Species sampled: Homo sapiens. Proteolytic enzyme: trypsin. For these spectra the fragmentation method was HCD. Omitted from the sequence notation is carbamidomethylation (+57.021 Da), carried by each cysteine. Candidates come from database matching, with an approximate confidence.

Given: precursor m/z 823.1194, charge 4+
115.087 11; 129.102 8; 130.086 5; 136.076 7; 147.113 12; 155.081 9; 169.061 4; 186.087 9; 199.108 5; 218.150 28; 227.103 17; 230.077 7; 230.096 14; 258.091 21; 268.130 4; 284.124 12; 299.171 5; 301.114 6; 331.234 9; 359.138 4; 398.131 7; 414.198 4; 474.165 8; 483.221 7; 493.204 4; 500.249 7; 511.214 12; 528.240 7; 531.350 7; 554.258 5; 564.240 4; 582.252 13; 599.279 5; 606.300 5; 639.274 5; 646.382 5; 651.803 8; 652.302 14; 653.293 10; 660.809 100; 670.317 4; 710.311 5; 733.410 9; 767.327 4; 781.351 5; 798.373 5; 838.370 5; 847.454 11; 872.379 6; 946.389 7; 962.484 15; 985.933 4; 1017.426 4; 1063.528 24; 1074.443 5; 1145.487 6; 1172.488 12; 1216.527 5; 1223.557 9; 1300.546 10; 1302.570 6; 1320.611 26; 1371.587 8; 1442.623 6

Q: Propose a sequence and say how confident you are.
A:
1) ANDGGLAAGAPAMHMASYGPEPCTDNSDSLIAK (prob. 98%)

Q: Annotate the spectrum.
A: 129.10 [y1-H2O], 130.09 [y1-NH3], 136.08 [imm Y], 147.11 [y1], 155.08 [int GP], 169.06 [b2-NH3], 186.09 [b2], 199.11 [int PE-CO], 218.15 [y2], 227.10 [int PE], 230.08 [int ND], 230.10 [int PC-CO], 258.09 [int PC], 284.12 [int GPE], 299.17 [int GGLA], 301.11 [b3], 331.23 [y3], 359.14 [int PCT], 398.13 [b5-NH3], 474.17 [int PCTD], 500.25 [a6], 511.21 [b6-NH3], 528.24 [b6], 531.35 [y5], 582.25 [b7-NH3], 599.28 [b7], 639.27 [int PAMHMA], 646.38 [y6], 651.80 [y12-H2O^2], 652.30 [b8-H2O], 653.29 [b8-NH3], 660.81 [y12^2], 670.32 [b8], 710.31 [b9-NH3], 733.41 [y7], 781.35 [b10-NH3], 798.37 [b10], 847.45 [y8], 872.38 [b19^2], 962.48 [y9], 1063.53 [y10], 1223.56 [y11], 1320.61 [y12]

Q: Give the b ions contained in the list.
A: b2, b3, b6, b7, b8, b10 and b19.